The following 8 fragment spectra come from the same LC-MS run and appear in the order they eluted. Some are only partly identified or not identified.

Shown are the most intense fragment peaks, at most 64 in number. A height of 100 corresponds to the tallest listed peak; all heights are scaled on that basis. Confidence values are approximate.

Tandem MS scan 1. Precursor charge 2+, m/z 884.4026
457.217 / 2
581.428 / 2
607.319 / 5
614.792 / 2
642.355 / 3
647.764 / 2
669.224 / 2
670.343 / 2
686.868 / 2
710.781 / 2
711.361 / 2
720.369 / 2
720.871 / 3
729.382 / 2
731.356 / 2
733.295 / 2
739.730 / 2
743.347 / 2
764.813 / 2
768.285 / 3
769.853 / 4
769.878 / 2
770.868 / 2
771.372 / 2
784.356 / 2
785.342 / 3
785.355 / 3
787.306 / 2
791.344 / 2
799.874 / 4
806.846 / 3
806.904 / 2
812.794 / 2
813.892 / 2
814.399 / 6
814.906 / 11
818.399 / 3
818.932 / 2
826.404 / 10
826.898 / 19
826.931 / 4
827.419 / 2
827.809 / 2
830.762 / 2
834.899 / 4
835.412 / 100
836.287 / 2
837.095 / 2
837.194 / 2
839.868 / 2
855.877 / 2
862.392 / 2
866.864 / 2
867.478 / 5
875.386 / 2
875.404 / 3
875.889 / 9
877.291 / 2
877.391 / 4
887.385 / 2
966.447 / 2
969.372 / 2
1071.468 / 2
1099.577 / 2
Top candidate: TES(ph)RDVDSRPEIQR (fair, 80%) or T(ph)ESRDVDSRPEIQR (speculative, 10%)
The fragments leave the site open.
Peak labels under the best match:
642.355: y5
1099.577: y9
669.224: b5
768.285: b6
867.478: y7-H2O
720.369: y12-H3PO4(2+)
785.342: b7-H3PO4
835.412: prec-H3PO4(2+)
875.404: prec-H2O(2+)
875.889: prec-NH3(2+)
720.871: y12-H3PO4(2+) iso1

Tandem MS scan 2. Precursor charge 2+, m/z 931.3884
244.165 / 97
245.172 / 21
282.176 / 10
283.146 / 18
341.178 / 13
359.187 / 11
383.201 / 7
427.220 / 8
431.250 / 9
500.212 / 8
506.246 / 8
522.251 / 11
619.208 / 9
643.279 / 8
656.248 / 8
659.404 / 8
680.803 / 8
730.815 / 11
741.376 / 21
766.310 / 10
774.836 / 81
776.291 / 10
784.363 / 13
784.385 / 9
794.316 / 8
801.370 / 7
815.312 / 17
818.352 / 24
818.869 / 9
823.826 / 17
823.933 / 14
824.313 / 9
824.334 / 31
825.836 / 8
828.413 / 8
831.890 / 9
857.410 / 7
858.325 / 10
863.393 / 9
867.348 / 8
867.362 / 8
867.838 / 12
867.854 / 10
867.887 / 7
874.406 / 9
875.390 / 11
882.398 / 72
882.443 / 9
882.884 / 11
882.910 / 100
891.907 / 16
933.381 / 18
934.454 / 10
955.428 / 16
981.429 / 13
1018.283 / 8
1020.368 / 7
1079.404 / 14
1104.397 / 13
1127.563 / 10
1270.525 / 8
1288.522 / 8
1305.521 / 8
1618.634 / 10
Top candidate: KSPGGAGGGAS(ph)GDGGFYDPK (good, 90%)
Peak labels:
244.165: y2
359.187: y3
522.251: y4
955.428: y9
823.826: y18(2+)
867.348: y19(2+)
1079.404: b13
1618.634: b18
858.325: b19(2+)
341.178: y3-H2O
1104.397: y10-H2O
766.310: y17-H2O(2+)
774.836: y18-H3PO4(2+)
815.312: y18-NH3(2+)
818.352: y19-H3PO4(2+)
981.429: b13-H3PO4
882.398: prec-H3PO4(2+)
824.334: y18(2+) iso1
867.854: y19(2+) iso1

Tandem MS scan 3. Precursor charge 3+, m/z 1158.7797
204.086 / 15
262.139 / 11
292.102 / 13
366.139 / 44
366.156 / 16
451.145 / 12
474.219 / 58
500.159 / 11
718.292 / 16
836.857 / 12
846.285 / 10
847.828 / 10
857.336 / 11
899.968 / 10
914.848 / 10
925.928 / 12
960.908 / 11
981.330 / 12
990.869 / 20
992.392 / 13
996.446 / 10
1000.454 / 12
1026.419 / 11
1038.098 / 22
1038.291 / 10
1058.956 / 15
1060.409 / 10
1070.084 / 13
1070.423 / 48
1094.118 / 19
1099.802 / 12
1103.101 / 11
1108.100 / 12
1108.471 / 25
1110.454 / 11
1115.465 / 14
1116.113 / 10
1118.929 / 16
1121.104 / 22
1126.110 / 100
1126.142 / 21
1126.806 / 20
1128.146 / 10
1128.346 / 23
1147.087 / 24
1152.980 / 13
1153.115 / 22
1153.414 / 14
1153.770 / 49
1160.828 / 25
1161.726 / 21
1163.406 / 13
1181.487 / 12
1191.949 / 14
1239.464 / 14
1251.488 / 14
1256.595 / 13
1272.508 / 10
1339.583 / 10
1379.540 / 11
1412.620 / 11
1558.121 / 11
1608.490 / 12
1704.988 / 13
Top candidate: VSPS(ph)PSQESLSSSKSDTDTGVC(cam)S(ph)GTDEDPDDK (speculative, 20%) or VS(ph)PSPSQESLSSSKSDTDTGVC(cam)S(ph)GTDEDPDDK (speculative, 10%) or another sequence or form (fair, 70%)
The fragments leave the site open.
Peak labels under the best match:
262.139: y2
474.219: y4
718.292: y6
1191.949: y22(2+)
1060.409: y10-H3PO4
1239.464: y23-H2O(2+)
992.392: b19-NH3(2+)
1272.508: b25-H3PO4(2+)
1558.121: b30-H3PO4(2+)
1126.110: prec-H3PO4(3+)
1153.115: prec-NH3(3+)

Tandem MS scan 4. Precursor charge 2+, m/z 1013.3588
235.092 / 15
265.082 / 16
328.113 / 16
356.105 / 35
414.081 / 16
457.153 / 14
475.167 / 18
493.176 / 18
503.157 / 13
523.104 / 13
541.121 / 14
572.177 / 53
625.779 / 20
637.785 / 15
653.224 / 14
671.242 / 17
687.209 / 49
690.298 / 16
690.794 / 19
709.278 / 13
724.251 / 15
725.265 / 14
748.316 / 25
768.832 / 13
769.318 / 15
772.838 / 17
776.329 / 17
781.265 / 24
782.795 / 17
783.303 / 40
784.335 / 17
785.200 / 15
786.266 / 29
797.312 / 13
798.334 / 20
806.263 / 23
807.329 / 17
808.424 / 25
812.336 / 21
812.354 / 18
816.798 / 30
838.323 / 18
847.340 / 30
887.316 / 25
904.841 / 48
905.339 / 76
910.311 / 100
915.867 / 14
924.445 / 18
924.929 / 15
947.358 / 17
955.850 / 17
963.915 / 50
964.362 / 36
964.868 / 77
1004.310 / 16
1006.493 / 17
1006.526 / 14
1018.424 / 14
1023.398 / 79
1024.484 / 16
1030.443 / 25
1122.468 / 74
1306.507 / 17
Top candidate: DTS(ph)PDKGELVS(ph)DEEEDT (fair, 80%) or DT(ph)SPDKGELVS(ph)DEEEDT (speculative, 15%)
The fragments leave the site open.
Peak labels under the best match:
235.092: y2
493.176: y4
955.850: y16(2+)
724.251: b6
781.265: b7
910.311: b8
1023.398: b9
1122.468: b10
475.167: y4-H2O
806.263: y7-H3PO4
1018.424: y9-H3PO4
772.838: y14-H3PO4(2+)
812.336: b8-H3PO4
1024.484: b10-H3PO4
1306.507: b12-H3PO4
782.795: b14-H3PO4(2+)
887.316: b15-H2O(2+)
904.841: b16-H3PO4(2+)
964.362: prec-H3PO4(2+)
503.157: int. DEEE
905.339: b16-H3PO4(2+) iso1
964.868: prec-H3PO4(2+) iso1

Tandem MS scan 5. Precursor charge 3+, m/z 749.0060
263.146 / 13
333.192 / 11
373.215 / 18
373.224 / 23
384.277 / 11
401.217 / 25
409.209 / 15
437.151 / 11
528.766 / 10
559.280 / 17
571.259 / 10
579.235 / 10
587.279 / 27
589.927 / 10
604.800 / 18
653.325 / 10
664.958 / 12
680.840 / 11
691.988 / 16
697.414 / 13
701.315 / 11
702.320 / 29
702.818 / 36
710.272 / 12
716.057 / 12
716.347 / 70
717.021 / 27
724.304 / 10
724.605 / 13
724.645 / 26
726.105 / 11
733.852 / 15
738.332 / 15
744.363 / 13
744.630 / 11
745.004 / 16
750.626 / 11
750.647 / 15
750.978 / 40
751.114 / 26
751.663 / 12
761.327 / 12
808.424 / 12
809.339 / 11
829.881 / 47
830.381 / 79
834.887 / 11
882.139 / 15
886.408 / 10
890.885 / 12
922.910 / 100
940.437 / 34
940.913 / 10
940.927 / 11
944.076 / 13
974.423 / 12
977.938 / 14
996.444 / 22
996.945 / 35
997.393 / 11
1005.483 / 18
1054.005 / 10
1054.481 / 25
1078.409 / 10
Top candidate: GPVFGEPSAPPHTSGVS(ph)LGESR (speculative, 35%) or GPVFGEPSAPPHTS(ph)GVSLGESR (speculative, 20%) or another sequence or form (tentative, 45%)
The fragments leave the site open.
Peak labels under the best match:
702.320: y13(2+)
829.881: y16(2+)
922.910: y18(2+)
996.444: y19(2+)
401.217: b4
587.279: b6
604.800: y12-H3PO4(2+)
653.325: y13-H3PO4(2+)
373.224: a4
716.347: prec-H3PO4(3+)
702.818: y13(2+) iso1
830.381: y16(2+) iso1
996.945: y19(2+) iso1

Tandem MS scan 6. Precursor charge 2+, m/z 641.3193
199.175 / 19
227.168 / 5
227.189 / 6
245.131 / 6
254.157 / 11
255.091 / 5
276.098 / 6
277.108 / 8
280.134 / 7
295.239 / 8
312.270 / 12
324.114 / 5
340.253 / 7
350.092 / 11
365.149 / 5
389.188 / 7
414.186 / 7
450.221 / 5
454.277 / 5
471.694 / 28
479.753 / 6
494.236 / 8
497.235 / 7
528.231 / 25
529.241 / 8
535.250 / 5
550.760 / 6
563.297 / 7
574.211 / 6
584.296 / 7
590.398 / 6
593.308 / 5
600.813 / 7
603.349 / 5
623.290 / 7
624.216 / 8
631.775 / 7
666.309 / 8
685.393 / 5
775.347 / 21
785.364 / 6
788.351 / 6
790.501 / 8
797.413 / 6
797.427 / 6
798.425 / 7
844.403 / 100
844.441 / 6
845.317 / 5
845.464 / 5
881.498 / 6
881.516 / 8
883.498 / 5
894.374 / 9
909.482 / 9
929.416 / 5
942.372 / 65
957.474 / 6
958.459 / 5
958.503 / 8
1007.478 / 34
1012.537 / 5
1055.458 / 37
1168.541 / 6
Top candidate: ILIPS(ph)DIESSK (good, 85%) or ILIPSDIESS(ph)K (speculative, 5%) or ILIPSDIES(ph)SK (speculative, 5%)
The fragments leave the site open.
Peak labels under the best match:
450.221: y4
563.297: y5
845.317: y7
942.372: y8
471.694: y8(2+)
1055.458: y9
528.231: y9(2+)
1168.541: y10
340.253: b3
844.403: y8-H3PO4
957.474: y9-H3PO4
199.175: a2

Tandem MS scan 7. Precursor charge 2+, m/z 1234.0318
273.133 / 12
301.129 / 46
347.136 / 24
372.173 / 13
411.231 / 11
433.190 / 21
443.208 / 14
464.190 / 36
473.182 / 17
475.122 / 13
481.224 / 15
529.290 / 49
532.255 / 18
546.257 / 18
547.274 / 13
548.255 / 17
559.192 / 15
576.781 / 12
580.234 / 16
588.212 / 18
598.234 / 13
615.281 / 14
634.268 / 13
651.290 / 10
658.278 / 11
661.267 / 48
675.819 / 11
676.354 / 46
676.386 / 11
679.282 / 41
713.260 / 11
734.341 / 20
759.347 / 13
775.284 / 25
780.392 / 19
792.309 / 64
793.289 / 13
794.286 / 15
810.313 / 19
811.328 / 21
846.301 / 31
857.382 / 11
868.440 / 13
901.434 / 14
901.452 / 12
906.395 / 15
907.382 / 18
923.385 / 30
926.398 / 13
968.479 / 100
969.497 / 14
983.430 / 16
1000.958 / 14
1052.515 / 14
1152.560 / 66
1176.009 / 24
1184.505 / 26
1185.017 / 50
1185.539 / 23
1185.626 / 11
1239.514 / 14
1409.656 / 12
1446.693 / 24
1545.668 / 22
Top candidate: NWYQSMIPQS(ph)PSPPLDEQNR (good, 90%)
Peak labels:
546.257: y4
968.479: y8
1152.560: y10
576.781: y10(2+)
301.129: b2
464.190: b3
679.282: b5
810.313: b6
1446.693: y13-H3PO4
780.392: y14-H3PO4(2+)
661.267: b5-H2O
792.309: b6-H2O
793.289: b6-NH3
906.395: b7-NH3
273.133: a2
651.290: a5
347.136: int. QSM

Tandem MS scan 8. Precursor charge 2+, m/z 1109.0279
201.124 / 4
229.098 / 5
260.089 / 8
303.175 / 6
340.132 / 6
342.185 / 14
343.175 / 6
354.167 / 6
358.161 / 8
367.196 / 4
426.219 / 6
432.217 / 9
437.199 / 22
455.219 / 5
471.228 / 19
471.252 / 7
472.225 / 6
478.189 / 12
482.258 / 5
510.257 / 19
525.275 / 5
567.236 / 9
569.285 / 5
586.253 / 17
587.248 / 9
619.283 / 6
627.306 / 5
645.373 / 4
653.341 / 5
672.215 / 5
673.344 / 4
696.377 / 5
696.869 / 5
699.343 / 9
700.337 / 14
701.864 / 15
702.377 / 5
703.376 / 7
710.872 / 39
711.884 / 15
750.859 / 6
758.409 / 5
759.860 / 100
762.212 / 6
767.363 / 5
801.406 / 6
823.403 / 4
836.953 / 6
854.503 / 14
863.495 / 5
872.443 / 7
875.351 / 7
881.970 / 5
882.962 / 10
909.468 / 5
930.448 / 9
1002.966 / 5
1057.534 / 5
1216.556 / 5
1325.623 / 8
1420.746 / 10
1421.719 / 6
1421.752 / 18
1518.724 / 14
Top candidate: EVEPMLPPSSS(ph)EPILVEQR (tentative, 40%) or EVEPMLPPSS(ph)SEPILVEQR (speculative, 30%) or EVEPMLPPS(ph)SSEPILVEQR (speculative, 20%)
The fragments leave the site open.
Peak labels under the best match:
303.175: y2
432.217: y3
854.503: y7
619.283: y10(2+)
1518.724: y13
759.860: y13(2+)
930.448: y16(2+)
358.161: b3
455.219: b4
586.253: b5
699.343: b6
1420.746: y13-H3PO4
710.872: y13-H3PO4(2+)
750.859: y13-H2O(2+)
437.199: b4-H2O
201.124: a2
229.098: int. PM
342.185: int. PML
471.228: int. EPML

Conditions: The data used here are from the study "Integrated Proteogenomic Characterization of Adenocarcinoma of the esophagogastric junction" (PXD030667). The origin of the sample is Homo sapiens. Peptides were produced with trypsin as the protease. These spectra were measured on autoflex.